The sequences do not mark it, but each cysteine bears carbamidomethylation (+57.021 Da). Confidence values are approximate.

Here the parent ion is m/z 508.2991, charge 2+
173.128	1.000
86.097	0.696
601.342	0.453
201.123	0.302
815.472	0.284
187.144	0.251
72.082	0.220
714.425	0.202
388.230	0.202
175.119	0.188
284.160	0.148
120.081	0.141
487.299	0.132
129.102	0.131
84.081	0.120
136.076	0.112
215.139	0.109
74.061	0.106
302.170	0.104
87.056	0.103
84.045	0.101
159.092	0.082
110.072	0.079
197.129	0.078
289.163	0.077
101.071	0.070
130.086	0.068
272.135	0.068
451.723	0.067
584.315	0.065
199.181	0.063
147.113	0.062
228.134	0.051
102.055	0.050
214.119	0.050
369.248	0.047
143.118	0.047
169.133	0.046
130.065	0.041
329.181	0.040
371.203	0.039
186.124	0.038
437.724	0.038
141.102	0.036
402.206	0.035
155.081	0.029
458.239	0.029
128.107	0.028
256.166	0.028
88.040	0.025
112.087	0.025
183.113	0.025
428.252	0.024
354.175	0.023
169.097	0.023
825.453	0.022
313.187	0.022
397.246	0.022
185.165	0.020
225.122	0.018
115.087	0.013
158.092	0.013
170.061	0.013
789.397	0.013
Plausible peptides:
- SLTLNVVNR (0.99)
Chemical formula: C43H78N14O14
Calculated mass: 1014.5822 Da
Mass error: +1.4 ppm
Explained intensity: 75%
Source protein: Transformation/transcription domain-associated protein (TRRAP, Q9Y4A5)
Species: Homo sapiens
Precursor neutral mass: 1014.584 Da
Ion assignments: 175.119 y1; 289.163 y2; 388.230 y3; 487.299 y4; 601.342 y5; 714.425 y6; 815.472 y7; 201.123 b2; 302.170 b3; 158.092 y1-NH3; 272.135 y2-NH3; 371.203 y3-NH3; 584.315 y5-NH3; 183.113 b2-H2O; 284.160 b3-H2O; 397.246 b4-H2O; 173.128 a2; 186.124 NV-CO internal; 187.144 LT-CO internal; 197.129 LT-H2O internal; 214.119 NV internal; 215.139 LT internal; 228.134 LN internal; 313.187 NVV internal; 329.181 TLN internal; 428.252 TLNV internal; 72.082 immonium V; 74.061 immonium T; 86.097 immonium L/I; 87.056 immonium N; 112.087 immonium R-NH3

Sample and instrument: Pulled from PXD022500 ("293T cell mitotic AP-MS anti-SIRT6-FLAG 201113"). Organism: Homo sapiens. Experimental condition: strain: HEK293T; material: cells; treatment: paclitaxel (mitotic arrest); time: mitosis; medium: DMEM with 10% fetal bovine serum; extract: anti-FLAG immunoprecipitation, in-gel digest. The digest was prepared with trypsin. Note that the data were acquired on Q Exactive HF with HCD fragmentation.